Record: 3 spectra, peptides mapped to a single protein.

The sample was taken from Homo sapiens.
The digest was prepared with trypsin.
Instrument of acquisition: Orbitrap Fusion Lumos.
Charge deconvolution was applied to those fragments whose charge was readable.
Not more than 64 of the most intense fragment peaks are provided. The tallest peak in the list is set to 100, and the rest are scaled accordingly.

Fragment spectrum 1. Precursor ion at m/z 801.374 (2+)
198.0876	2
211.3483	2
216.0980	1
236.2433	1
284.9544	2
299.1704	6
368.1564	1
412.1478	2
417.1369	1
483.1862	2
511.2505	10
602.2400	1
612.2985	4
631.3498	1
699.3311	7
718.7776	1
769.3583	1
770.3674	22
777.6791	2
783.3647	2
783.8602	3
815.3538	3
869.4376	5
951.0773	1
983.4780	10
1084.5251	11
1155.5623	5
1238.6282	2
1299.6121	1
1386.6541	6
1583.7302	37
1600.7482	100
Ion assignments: {"y7": 770.3674, "y10": 1084.5251, "y4": 511.2505, "y9": 983.4780, "y6": 699.3311, "y14": 1386.6541, "y2": 299.1704, "y8": 869.4376, "y11": 1155.5623, "y5": 612.2985, "b9-17": 815.3538, "b2-18": 198.0876, "y13": 1299.6121, "b7-17": 602.2400, "b2": 216.0980}
Best match: QSSGSATNVASTPDNR[+10.0083] (confidence 99%)

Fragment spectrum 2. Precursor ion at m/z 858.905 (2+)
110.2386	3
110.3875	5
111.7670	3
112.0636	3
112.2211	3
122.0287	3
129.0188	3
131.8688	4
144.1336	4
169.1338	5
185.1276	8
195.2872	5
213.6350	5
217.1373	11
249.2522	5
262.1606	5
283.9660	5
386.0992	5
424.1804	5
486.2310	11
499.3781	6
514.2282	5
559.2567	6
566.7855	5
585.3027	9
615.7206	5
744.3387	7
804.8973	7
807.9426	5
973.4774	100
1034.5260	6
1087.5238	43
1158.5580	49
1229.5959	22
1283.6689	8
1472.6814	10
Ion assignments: {"y7": 973.4774, "y9": 1158.5580, "y8": 1087.5238, "y10": 1229.5959, "y3": 486.2310, "a2": 217.1373, "y12": 1472.6814, "y4": 585.3027, "y1": 185.1276, "b7": 744.3387, "b5": 559.2567}
Best match: IMDQAANPQYVWDR[+10.0083] (confidence 99%)

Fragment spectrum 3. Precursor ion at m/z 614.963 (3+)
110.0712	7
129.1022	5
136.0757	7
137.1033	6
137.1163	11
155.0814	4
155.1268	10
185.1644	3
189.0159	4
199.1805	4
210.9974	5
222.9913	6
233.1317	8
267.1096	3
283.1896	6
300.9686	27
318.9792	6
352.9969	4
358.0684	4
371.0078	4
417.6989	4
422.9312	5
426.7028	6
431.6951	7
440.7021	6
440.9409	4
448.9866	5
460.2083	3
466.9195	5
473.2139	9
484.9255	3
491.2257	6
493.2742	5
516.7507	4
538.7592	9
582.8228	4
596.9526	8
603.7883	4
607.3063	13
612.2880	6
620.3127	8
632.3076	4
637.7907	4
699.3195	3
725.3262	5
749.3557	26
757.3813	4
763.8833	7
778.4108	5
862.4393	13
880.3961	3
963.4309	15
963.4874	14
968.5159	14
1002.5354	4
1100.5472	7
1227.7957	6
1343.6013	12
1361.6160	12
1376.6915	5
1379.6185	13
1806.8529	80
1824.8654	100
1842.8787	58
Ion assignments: {"prec": 1842.8787, "y6": 749.3557, "b8-18": 963.4309, "y8": 963.4874, "b12-18": 1379.6185, "y7": 862.4393, "y1-18": 137.1163, "y1": 155.1268, "b9-18(2+)": 538.7592, "y5": 620.3127, "y9": 1100.5472, "Imm-H": 110.0712, "b7-18(2+)": 431.6951, "Imm-Y": 136.0757, "b10(2+)": 612.2880, "b7(2+)": 440.7021, "b8(2+)": 491.2257, "y11": 1376.6915, "b6-18": 725.3262, "y12(2+)": 757.3813, "y10(2+)": 632.3076, "b7": 880.3961, "b12(2+)": 699.3195}
Best match: EAEHLYHTLESSYQK[+8.0142] (confidence 99%)

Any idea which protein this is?
CLIP-associating protein 1 (CLASP1, Q7Z460).